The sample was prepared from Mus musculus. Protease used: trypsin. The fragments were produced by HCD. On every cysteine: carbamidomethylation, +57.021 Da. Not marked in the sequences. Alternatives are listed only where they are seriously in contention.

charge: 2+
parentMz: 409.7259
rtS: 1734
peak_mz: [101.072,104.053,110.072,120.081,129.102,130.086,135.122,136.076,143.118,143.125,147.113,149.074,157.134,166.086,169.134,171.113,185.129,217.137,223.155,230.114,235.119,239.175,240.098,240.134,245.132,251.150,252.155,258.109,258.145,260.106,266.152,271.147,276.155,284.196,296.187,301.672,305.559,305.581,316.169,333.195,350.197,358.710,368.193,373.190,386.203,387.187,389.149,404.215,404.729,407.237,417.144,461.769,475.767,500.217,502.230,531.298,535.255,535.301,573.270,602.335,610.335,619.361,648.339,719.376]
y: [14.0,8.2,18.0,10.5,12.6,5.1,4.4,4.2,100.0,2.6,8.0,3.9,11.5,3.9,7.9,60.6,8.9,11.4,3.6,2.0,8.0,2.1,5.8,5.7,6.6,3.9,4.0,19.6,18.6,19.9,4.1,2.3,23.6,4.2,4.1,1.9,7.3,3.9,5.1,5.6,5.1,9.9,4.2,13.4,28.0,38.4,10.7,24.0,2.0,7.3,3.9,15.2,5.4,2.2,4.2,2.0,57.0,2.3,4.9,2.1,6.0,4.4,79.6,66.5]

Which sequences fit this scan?
* VALMQEK: firm, 99%

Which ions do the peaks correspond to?
143.118  a2
648.339  y5
719.376  y6
171.113  b2
535.255  y4
387.187  y3-NH3
386.203  y3-H2O
404.215  y3
276.155  y2
260.106  int. MQ
258.109  int. QE
258.145  y2-H2O
101.072  Q immonium
373.190  int. LMQ
129.102  y1-H2O
157.134  int. AL-CO
217.137  int. LM-CO
389.149  int. MQE
185.129  int. AL
104.053  M immonium
147.113  y1
245.132  int. LM
240.098  int. QE-H2O
130.086  y1-NH3
316.169  int. ALM
284.196  b3
502.230  int. LMQE
230.114  int. QE-CO

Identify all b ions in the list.
b2 and b3.